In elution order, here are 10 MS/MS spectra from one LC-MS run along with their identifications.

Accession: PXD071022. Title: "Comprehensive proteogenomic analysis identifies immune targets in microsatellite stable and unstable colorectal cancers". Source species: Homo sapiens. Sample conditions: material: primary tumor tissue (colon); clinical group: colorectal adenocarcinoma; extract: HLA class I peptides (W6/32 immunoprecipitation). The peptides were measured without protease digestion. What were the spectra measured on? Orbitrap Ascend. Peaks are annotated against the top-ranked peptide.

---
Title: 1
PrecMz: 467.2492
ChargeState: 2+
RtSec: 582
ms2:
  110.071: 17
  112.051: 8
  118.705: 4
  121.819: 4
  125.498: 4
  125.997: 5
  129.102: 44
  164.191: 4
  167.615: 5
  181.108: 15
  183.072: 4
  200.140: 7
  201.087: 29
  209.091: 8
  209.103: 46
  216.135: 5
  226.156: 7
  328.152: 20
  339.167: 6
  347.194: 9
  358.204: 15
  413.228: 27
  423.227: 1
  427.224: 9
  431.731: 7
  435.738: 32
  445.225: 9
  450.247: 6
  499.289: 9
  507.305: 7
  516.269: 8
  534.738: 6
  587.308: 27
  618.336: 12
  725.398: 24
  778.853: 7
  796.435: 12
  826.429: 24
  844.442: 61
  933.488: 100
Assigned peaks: 347.194 (y3); 725.398 (y7); 796.435 (y8); 209.103 (b2); 516.269 (b5); 587.308 (b6); 358.204 (b7++); 844.442 (b8); 201.087 (y2-H2O); 328.152 (b3-H2O); 826.429 (b8-H2O); 181.108 (a2); 933.488 (precursor); 200.140 (int(AK)); 110.071 (immonium H)
Interpretation: HAHGLAKEA, confident

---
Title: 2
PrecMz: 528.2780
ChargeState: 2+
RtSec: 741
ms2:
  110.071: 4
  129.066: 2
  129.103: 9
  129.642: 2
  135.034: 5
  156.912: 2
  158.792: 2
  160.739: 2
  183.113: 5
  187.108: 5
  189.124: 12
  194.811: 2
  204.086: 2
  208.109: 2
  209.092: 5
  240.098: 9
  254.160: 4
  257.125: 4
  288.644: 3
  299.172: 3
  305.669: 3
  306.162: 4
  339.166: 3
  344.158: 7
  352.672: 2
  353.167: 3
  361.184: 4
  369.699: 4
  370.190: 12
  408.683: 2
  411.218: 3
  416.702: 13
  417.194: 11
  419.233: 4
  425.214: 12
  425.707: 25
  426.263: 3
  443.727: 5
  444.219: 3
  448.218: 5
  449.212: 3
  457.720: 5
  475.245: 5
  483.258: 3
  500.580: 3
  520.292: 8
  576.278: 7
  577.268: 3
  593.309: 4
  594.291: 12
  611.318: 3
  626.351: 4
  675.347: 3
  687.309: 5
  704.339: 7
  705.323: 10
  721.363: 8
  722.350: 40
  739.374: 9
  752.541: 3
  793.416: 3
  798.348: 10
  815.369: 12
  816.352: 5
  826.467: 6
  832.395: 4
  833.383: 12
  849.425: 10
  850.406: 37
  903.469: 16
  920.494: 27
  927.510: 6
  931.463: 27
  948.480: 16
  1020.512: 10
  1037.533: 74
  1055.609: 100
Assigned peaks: 189.124 (y2); 483.258 (b4); 611.318 (b5); 306.162 (b5++); 739.374 (b6); 370.190 (b6++); 299.172 (y3-H2O); 208.109 (b2-H2O); 209.092 (b2-NH3); 593.309 (b5-H2O); 594.291 (b5-NH3); 721.363 (b6-H2O); 722.350 (b6-NH3); 361.184 (b6-H2O++); 849.425 (b7-H2O); 850.406 (b7-NH3); 425.214 (b7-H2O++); 425.707 (b7-NH3++); 948.480 (b8-H2O); 475.245 (b8-NH3++)
Interpretation: QPKEQQQVA, fairly confident

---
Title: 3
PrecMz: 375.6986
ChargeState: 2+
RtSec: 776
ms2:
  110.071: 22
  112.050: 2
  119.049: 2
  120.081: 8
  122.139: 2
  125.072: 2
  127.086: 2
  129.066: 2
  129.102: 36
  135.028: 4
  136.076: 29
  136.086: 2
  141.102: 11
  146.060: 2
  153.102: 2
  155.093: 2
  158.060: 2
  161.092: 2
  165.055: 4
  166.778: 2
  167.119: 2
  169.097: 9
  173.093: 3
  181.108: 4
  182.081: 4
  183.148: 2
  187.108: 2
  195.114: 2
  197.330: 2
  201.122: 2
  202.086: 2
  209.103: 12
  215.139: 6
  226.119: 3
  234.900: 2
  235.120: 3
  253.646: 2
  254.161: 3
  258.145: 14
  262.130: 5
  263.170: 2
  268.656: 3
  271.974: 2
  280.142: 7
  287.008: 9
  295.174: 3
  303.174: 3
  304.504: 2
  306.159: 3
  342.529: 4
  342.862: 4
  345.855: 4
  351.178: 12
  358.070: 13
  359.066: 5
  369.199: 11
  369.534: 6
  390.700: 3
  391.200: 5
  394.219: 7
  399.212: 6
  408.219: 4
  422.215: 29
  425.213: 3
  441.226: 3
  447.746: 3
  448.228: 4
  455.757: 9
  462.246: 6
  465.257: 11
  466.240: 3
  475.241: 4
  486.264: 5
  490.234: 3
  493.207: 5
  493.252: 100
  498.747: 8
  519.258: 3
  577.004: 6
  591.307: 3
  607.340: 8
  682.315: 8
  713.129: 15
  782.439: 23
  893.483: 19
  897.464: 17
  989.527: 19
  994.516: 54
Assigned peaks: 187.108 (y2); 258.145 (y3); 209.103 (b2); 280.142 (b3); 351.178 (b4); 422.215 (b5); 493.252 (b6); 169.097 (y2-H2O); 262.130 (b3-H2O); 475.241 (b6-H2O); 181.108 (a2); 394.219 (a5); 465.257 (a6); 110.071 (immonium H)
Interpretation: HAAAAAAAP, confident

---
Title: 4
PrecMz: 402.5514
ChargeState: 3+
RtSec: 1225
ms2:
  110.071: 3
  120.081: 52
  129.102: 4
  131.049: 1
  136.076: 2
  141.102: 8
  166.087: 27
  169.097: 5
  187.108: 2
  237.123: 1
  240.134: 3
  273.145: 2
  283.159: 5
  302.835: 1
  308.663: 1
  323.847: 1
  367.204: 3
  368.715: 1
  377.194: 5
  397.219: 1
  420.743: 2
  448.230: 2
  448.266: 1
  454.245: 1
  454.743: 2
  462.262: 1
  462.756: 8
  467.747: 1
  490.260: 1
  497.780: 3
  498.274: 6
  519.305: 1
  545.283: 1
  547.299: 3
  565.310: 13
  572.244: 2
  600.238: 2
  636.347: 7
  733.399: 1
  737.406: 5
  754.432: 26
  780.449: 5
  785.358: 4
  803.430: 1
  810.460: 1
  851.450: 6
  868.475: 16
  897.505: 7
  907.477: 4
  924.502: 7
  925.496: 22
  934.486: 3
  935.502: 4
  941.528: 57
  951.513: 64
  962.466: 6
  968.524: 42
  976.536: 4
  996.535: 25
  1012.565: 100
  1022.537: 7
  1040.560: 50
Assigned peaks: 166.087 (y1); 237.123 (y2); 754.432 (b6); 868.475 (b7); 1040.560 (b9); 737.406 (b6-NH3); 368.715 (b6-H2O++); 851.450 (b7-NH3); 951.513 (b8-H2O); 1012.565 (a9); 120.081 (immonium F)
Interpretation: KTRRPDNTAF, fairly confident
Further peaks fit a co-eluting peptide: APAPAAHVA/2 at m/z 402.72, with 169.097 (b2); 240.134 (b3); 397.219 (y4); 565.310 (y6); 636.347 (y7); 733.399 (y8)

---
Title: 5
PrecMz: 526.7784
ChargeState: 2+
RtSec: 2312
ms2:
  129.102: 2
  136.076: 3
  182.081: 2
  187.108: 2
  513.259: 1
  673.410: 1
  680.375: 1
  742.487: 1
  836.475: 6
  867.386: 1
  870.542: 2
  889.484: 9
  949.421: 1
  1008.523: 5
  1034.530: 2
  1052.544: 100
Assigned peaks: 182.081 (y1); 680.375 (y6); 836.475 (y7); 1052.544 (precursor); 136.076 (immonium Y)
Interpretation: TDRALRASY, fairly confident

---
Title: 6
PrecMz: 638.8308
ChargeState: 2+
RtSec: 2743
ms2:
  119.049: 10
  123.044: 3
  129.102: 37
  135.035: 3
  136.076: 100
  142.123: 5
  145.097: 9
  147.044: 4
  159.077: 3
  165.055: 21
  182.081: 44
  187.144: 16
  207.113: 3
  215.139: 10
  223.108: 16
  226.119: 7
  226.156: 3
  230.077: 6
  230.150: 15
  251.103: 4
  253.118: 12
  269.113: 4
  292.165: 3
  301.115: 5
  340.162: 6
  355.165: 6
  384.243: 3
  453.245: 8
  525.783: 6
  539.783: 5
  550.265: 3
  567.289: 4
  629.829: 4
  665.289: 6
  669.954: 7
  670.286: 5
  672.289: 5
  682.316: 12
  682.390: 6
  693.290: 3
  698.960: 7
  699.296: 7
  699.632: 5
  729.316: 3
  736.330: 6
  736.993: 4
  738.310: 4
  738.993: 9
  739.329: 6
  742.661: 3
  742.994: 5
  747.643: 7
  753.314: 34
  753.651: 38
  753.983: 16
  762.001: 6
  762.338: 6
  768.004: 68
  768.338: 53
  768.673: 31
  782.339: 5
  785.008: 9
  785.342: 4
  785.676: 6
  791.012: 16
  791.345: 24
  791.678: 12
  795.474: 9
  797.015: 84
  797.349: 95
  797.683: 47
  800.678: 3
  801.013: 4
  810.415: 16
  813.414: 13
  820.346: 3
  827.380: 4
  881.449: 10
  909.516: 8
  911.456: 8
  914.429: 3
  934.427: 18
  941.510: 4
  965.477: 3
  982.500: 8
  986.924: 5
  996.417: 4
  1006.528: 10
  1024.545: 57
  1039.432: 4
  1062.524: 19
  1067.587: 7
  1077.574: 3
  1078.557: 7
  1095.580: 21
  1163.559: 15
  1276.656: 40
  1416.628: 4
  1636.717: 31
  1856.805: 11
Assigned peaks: 182.081 (y1); 253.118 (y2); 934.427 (y8); 1062.524 (y9); 215.139 (b2); 682.390 (b6); 795.474 (b7); 909.516 (b8); 1024.545 (b9); 1095.580 (b10); 820.346 (y7-NH3); 1006.528 (b9-H2O); 1077.574 (b10-H2O); 1078.557 (b10-NH3); 539.783 (b10-NH3++); 187.144 (a2); 1067.587 (a10); 629.829 (precursor-H2O++); 1276.656 (precursor); 301.115 (int(NDA)); 340.162 (int(PQN)); 453.245 (int(PQNL)); 567.289 (int(PQNLN)); 682.316 (int(PQNLND)); 136.076 (immonium Y)
Interpretation: ITKPQNLNDAY, confident

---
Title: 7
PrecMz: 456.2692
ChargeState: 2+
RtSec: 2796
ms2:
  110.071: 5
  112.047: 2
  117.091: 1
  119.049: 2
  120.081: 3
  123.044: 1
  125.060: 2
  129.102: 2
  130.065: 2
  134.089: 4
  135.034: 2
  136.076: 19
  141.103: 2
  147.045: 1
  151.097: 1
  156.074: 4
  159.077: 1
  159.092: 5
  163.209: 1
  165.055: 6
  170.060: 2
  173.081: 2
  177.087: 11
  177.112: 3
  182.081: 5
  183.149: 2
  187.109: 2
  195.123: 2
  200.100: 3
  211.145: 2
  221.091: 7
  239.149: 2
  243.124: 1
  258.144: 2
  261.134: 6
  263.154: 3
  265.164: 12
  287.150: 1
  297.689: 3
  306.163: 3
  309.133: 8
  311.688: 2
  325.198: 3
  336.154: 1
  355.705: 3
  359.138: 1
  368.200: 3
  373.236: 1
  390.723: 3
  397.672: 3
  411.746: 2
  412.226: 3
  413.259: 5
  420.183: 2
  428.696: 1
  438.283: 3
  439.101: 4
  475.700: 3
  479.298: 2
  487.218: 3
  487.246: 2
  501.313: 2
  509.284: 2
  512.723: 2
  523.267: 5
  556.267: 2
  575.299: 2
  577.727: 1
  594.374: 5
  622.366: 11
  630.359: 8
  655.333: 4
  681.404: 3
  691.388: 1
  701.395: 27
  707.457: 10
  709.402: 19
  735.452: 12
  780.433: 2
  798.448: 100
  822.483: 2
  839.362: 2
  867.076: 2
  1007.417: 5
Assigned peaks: 177.087 (y2); 630.359 (y6); 701.395 (y7); 798.448 (y8); 211.145 (b2); 438.283 (b4); 622.366 (b6); 311.688 (b6++); 735.452 (b7); 822.483 (b8); 411.746 (b8++); 159.077 (y2-H2O); 780.433 (y8-H2O); 390.723 (y8-H2O++); 183.149 (a2); 594.374 (a6); 707.457 (a7); 325.198 (int(PAR)); 509.284 (int(PARPS))
Interpretation: LPARPSLSA, confident

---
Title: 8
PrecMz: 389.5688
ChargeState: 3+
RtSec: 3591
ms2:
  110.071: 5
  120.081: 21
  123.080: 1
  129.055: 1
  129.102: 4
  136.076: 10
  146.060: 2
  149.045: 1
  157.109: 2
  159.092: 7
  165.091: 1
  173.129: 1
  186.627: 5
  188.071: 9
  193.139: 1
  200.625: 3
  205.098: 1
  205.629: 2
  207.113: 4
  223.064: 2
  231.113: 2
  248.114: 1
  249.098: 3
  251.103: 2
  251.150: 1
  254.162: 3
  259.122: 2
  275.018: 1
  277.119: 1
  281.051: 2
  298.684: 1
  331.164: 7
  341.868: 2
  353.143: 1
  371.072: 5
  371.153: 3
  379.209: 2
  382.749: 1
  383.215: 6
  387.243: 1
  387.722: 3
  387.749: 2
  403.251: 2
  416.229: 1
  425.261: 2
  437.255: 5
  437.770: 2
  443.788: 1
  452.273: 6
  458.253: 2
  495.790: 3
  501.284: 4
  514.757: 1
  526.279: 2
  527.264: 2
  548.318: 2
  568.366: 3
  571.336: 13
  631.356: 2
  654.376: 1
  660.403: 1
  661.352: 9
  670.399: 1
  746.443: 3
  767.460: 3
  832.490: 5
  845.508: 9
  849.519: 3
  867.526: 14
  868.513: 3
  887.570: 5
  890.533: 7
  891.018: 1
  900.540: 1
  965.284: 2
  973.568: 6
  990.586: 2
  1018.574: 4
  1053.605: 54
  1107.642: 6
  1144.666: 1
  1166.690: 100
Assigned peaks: 571.336 (y4); 670.399 (y5); 767.460 (y6); 157.109 (b2++); 200.625 (b3++); 298.684 (b5++); 849.519 (b7); 425.261 (b7++); 383.215 (b3-NH3); 832.490 (b7-NH3); 1018.574 (b8-NH3); 1166.690 (precursor); 159.092 (immonium W)
Interpretation: RRSPVPRWL, fairly confident

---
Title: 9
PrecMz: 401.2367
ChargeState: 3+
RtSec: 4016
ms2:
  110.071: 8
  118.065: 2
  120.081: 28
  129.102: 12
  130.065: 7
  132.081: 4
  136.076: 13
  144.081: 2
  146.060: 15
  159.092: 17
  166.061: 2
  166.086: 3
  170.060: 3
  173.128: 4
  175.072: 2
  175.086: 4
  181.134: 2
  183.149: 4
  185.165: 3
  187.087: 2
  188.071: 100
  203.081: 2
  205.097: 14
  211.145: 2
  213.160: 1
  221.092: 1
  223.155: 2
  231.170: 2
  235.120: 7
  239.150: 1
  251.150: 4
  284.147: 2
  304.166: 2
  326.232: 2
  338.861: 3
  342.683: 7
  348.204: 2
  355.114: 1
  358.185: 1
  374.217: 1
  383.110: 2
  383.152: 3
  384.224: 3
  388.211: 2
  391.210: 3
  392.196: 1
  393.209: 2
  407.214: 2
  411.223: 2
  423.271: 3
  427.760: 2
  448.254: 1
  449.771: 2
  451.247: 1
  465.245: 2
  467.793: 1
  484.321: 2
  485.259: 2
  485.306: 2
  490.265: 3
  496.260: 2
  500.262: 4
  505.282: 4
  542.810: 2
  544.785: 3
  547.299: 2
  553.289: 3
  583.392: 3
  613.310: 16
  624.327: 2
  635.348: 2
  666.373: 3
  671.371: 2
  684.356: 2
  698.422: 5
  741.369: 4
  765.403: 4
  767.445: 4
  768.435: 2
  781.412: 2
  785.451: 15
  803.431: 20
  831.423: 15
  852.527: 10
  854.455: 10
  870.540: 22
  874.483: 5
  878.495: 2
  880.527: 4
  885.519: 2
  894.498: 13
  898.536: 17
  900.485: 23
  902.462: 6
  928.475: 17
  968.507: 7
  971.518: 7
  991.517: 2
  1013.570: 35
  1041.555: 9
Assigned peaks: 205.097 (y1); 304.166 (y2); 484.321 (b4); 583.392 (b5); 698.422 (b6); 785.451 (b7); 898.536 (b8); 449.771 (b8++); 187.087 (y1-H2O); 211.145 (b2-NH3); 767.445 (b7-H2O); 384.224 (b7-H2O++); 880.527 (b8-H2O); 870.540 (a8); 159.092 (immonium W)
Interpretation: KVKQVDSIVW, fairly confident

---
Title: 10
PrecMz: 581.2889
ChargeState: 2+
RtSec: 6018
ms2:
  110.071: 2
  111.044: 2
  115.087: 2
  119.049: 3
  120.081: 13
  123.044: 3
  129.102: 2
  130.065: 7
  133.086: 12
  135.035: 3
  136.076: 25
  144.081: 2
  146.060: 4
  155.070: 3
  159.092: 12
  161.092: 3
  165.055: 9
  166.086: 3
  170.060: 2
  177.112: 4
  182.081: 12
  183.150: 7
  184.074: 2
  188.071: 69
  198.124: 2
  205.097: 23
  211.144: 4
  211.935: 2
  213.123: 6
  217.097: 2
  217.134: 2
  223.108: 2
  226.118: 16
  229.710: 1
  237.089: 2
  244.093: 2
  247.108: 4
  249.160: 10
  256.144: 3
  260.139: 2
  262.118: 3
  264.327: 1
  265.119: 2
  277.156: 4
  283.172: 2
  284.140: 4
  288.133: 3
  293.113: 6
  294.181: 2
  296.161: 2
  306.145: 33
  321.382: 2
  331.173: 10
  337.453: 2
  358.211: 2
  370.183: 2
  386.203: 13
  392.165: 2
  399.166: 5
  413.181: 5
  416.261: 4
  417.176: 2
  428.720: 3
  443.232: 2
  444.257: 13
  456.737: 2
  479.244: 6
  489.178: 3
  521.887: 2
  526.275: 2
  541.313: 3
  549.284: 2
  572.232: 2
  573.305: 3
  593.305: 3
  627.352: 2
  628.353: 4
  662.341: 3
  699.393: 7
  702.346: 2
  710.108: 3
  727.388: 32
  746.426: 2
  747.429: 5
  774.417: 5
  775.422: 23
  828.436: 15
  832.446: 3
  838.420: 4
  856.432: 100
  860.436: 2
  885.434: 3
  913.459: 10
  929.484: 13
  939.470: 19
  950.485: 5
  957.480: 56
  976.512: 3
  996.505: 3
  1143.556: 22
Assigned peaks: 205.097 (y1); 306.145 (y2); 331.173 (b3); 444.257 (b4); 541.313 (b5); 727.388 (b6); 856.432 (b7); 428.720 (b7++); 957.480 (b8); 479.244 (b8++); 288.133 (y2-H2O); 417.176 (y3-H2O); 838.420 (b7-H2O); 939.470 (b8-H2O); 416.261 (a4); 699.393 (a6); 828.436 (a7); 929.484 (a8); 183.150 (int(LP-CO)); 211.144 (int(LP)); 256.144 (int(PW-CO)); 284.140 (int(PW)); 413.181 (int(PWE)); 159.092 (immonium W)
Interpretation: SSRLPWETW, confident